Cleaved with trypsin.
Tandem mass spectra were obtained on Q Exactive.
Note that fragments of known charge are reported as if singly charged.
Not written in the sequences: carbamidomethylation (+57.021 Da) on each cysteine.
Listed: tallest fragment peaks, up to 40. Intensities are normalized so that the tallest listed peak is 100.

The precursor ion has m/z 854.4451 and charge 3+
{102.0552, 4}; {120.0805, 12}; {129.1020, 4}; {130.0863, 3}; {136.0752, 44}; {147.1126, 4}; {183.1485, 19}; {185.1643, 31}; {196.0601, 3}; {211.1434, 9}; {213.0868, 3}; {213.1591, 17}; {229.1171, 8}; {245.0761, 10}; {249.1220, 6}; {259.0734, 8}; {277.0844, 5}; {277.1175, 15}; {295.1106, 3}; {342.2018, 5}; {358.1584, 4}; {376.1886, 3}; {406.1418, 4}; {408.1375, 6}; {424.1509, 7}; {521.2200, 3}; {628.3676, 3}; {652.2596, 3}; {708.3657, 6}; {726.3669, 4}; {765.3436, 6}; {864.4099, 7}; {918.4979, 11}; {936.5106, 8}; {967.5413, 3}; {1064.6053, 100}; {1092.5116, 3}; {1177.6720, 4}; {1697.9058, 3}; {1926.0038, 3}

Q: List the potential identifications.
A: IVEM[Oxidation]FEVIDEYIPLPERPIDK
How sure: 99%
Other possibilities: none in contention

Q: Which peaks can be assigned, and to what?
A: y9 at 1064.6053 | imm Y at 136.0752 | a2 at 185.1643 | internal-IP-CO at 183.1485 | b2 at 213.1591 | internal-FE at 277.1175 | imm F at 120.0805 | internal-DE at 245.0761 | internal-IP at 211.1434 | internal-VE at 229.1171 | internal-EM[Oxidation]-H2O at 259.0734 | internal-EM[Oxidation]F at 424.1509 | b7 at 864.4099 | b6 at 765.3436 | internal-PERPID at 708.3657 | internal-FE-CO at 249.1220 | internal-DEY at 408.1375 | internal-EM[Oxidation] at 277.0844 | b3 at 342.2018 | y10 at 1177.6720 | y1 at 147.1126 | y1-H2O at 129.1020 | internal-IDE at 358.1584 | internal-EM[Oxidation]F-H2O at 406.1418 | imm E at 102.0552 | internal-IDEY at 521.2200 | internal-M[Oxidation]F at 295.1106 | b9 at 1092.5116 | y8 at 967.5413 | y1-NH3 at 130.0863 | y16 at 1926.0038 | y14 at 1697.9058 | y5 at 628.3676

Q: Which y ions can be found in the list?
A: y1, y5, y8, y9, y10, y14 and y16.